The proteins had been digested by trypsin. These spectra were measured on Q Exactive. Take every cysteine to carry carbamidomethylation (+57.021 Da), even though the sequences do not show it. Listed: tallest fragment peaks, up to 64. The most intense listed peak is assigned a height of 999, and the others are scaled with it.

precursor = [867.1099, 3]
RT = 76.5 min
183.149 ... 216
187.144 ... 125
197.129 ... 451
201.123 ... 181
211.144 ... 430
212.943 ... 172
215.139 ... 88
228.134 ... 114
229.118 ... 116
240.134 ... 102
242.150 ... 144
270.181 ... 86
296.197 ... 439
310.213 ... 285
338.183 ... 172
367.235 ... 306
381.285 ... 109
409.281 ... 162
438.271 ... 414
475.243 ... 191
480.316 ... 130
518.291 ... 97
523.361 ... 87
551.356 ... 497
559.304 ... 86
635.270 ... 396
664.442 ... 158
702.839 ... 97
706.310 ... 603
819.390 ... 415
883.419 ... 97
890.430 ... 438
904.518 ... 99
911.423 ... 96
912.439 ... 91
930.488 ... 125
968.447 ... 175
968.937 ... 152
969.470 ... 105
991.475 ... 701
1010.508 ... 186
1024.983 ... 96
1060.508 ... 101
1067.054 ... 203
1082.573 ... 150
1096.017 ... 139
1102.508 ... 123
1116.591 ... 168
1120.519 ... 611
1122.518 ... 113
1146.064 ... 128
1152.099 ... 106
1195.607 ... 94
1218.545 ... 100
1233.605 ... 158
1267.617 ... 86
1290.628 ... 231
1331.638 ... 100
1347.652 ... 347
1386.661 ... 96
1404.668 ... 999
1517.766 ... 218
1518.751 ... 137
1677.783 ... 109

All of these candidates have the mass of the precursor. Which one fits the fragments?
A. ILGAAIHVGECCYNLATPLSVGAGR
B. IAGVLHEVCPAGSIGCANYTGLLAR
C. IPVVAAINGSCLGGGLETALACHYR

(C)

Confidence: very high, 99%
Labelled peaks: 338.183 -> y2, 475.243 -> y3, 635.270 -> y4, 706.310 -> y5, 819.390 -> y6, 890.430 -> y7, 991.475 -> y8, 1120.519 -> y9, 1233.605 -> y10, 1290.628 -> y11, 1347.652 -> y12, 1404.668 -> y13, 702.839 -> y13(2+), 1517.766 -> y14, 1677.783 -> y15, 911.423 -> y17(2+), 968.447 -> y18(2+), 1024.983 -> y19(2+), 1060.508 -> y20(2+), 1096.017 -> y21(2+), 211.144 -> b2, 310.213 -> b3, 409.281 -> b4, 480.316 -> b5, 551.356 -> b6, 664.442 -> b7, 1082.573 -> b11, 1102.508 -> y9-H2O, 1386.661 -> y13-H2O, 904.518 -> b10-H2O, 183.149 -> a2, 381.285 -> a4, 523.361 -> a6, 197.129 -> int. PV, 228.134 -> int. IN, 242.150 -> int. VAA, 270.181 -> int. VVA, 296.197 -> int. PVV, 367.235 -> int. PVVA, 438.271 -> int. PVVAA